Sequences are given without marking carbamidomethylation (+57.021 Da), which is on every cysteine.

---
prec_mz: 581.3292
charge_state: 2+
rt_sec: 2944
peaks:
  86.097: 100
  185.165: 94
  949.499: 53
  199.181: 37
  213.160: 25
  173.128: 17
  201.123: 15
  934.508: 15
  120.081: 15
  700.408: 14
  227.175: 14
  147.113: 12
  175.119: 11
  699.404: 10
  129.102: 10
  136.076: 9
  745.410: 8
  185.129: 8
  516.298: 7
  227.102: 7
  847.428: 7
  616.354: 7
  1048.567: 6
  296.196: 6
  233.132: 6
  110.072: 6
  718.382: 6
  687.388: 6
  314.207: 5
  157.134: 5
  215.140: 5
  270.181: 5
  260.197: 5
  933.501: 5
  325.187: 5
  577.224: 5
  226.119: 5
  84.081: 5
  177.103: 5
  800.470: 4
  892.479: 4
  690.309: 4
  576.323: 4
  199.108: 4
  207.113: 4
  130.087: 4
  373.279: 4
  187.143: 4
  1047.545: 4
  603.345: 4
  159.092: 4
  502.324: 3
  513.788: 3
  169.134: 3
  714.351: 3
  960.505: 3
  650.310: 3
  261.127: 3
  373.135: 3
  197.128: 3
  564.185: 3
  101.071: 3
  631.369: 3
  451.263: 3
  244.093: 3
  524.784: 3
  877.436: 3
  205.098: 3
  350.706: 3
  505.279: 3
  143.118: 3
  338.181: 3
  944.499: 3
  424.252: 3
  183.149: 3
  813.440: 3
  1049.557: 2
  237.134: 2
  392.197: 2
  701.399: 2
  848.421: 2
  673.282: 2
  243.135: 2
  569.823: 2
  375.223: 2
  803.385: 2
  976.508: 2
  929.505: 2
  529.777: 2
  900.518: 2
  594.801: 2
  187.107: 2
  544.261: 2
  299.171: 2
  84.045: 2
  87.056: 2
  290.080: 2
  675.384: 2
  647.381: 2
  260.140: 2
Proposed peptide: LVGFNEEILK, very strong, 99%
Modifications: none | Calculated monoisotopic mass: 1160.6441 Da | Error: -0.2 ppm | Bond coverage: 9 of 9 | Source protein: 28S ribosomal protein S30, mitochondrial (PSYICH_LOCUS7034, A0A9P0GEA2) | Protein positions: 472-481 | Precursor neutral mass: 1160.644 Da
Explained peaks: 147.113 y1; 260.197 y2; 373.279 y3; 502.324 y4; 631.369 y5; 745.410 y6; 892.479 y7; 949.499 y8; 1048.567 y9; 524.784 y9++; 213.160 b2; 270.181 b3; 129.102 y1-H2O; 130.087 y1-NH3; 185.165 a2; 177.103 int GF-CO; 199.181 int IL-CO; 205.098 int GF; 215.140 int EI-CO; 227.175 int IL; 243.135 int EI; 244.093 int NE; 373.135 int NEE; 84.045 imm E-H2O; 84.081 imm K-NH3; 86.097 imm L/I; 87.056 imm N; 120.081 imm F

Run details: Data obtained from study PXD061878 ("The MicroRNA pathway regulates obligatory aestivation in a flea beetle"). Species: Psylliodes chrysocephalus. The sample: material: whole body, adult females (pool of 4). Proteolysis was carried out with trypsin. Peptides were fragmented with HCD and the spectra were recorded on Q Exactive.